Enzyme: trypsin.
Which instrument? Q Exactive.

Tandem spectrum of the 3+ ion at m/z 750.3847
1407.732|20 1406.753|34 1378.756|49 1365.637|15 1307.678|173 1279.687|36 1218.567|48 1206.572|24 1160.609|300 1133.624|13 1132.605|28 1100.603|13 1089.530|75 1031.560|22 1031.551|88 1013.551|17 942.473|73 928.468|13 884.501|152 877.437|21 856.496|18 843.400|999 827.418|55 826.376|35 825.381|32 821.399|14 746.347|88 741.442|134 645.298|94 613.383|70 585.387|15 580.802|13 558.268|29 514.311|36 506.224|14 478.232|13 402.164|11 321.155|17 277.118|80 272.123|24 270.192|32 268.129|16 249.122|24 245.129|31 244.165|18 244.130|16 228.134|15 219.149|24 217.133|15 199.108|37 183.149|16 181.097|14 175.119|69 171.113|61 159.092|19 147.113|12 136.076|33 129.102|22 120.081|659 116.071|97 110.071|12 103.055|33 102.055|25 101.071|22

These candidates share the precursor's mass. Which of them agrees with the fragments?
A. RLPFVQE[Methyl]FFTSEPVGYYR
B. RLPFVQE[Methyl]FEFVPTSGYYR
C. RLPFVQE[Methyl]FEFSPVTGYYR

B; RLPFVQE[Methyl]FEFVPTSGYYR. Matching b and y ions: 11 for A, 19 for B and 15 for C.

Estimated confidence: strong
Explained peaks: 101.071 = Q immonium, 102.055 = E immonium, 120.081 = F immonium, 136.076 = Y immonium, 171.113 = internal PT-CO, 175.119 = y1, 181.097 = internal PT-H2O, 199.108 = internal PT, 217.133 = internal PF-CO, 228.134 = internal VQ, 244.130 = internal QE[Methyl]-CO, 245.129 = internal PF, 249.122 = internal FE-CO, 270.192 = b2, 272.123 = internal QE[Methyl], 277.118 = internal FE, 321.155 = y2-NH3, 506.224 = internal PTSGY, 514.311 = b4, 558.268 = y4, 580.802 = b9^2, 585.387 = a5, 613.383 = b5, 645.298 = y5, 741.442 = b6, 746.347 = y6, 825.381 = y7-H2O, 826.376 = y7-NH3, 843.400 = y7, 884.501 = b7, 942.473 = y8, 1013.551 = b8-H2O, 1031.560 = b8, 1089.530 = y9, 1160.609 = b9, 1218.567 = y10, 1279.687 = a10, 1307.678 = b10, 1365.637 = y11, 1378.756 = a11, 1406.753 = b11